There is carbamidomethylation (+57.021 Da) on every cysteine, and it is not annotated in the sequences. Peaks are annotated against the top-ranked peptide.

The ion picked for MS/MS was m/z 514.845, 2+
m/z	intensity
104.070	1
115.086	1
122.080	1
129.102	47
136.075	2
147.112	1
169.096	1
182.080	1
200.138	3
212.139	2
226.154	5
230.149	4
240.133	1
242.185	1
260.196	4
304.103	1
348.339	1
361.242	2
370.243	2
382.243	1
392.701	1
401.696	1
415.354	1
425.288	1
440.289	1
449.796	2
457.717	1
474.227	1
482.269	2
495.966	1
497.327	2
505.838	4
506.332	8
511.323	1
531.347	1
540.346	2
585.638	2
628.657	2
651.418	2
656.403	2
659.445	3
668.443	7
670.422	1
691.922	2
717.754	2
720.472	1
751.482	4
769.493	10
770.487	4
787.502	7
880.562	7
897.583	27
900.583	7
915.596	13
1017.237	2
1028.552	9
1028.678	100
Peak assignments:
m/z 242.185: b2
m/z 260.196: y2
m/z 361.242: y3
m/z 370.243: b3
m/z 440.289: b8-H2O(2+)
m/z 505.838: precursor-H2O(2+)
m/z 506.332: precursor-NH3(2+)
m/z 531.347: y5
m/z 651.418: b6-NH3
m/z 659.445: y6
m/z 668.443: b6
m/z 751.482: b7-H2O
m/z 769.493: b7
m/z 787.502: y7
m/z 880.562: b8-NH3
m/z 897.583: b8
m/z 900.583: y8
m/z 1028.678: precursor
Likeliest peptide: KLQKAVTKL
ID confidence: 99%
Mods: none; Calculated mass: 1027.6754 Da; Intensity explained: 60%; Cleavages seen: 7 of 8; Protein: E3 ubiquitin-protein ligase TRIM38 (TRIM38, O00635); Measured neutral mass: 1027.675 Da; Order taken from the database: A5-V6

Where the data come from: PMA-differentiated THP-1 cells infected with BCG-GFP; lysis, immunoprecipitation with W6/32 (HLA class I), acid elution, RP-HPLC cleanup into two pooled fractions (odd/even); nanoLC-MS/MS on Orbitrap Fusion Lumos, HCD, searched with no enzyme specificity. Sample preparation did not include digestion with a protease. Data were collected on Orbitrap Fusion Lumos.